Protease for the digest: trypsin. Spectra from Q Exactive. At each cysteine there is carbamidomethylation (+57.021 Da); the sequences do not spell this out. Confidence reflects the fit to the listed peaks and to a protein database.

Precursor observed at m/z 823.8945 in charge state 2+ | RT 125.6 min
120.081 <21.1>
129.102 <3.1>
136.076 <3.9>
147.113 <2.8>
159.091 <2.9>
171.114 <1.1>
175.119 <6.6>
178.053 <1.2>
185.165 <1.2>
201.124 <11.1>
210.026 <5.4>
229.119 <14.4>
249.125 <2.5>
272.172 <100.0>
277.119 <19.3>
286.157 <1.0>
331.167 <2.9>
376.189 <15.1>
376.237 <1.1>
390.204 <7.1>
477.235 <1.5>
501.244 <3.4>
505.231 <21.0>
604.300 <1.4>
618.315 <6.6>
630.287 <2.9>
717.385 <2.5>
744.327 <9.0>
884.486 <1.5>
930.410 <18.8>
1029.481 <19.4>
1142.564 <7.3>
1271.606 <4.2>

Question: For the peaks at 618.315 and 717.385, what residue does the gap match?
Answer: Taking the difference yields 99.070, in agreement with valine (V), residue mass 99.068.

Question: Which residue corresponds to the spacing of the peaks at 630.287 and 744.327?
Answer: They sit 114.040 apart, and that matches asparagine (N) (residue mass 114.043).

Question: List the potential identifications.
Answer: DLFEIVWNEGGDPR
Probability correct: 99%

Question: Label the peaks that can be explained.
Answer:
- 120.081: Imm-F
- 159.091: Imm-W
- 175.119: y1
- 201.124: a2
- 229.119: b2
- 249.125: FE-CO internal
- 272.172: y2
- 277.119: FE internal
- 286.157: VW internal
- 376.189: b3
- 390.204: LFE internal
- 477.235: a4
- 501.244: y5
- 505.231: b4
- 618.315: b5
- 630.287: y6
- 717.385: b6
- 744.327: y7
- 930.410: y8
- 1029.481: y9
- 1142.564: y10
- 1271.606: y11

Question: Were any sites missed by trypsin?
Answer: None present.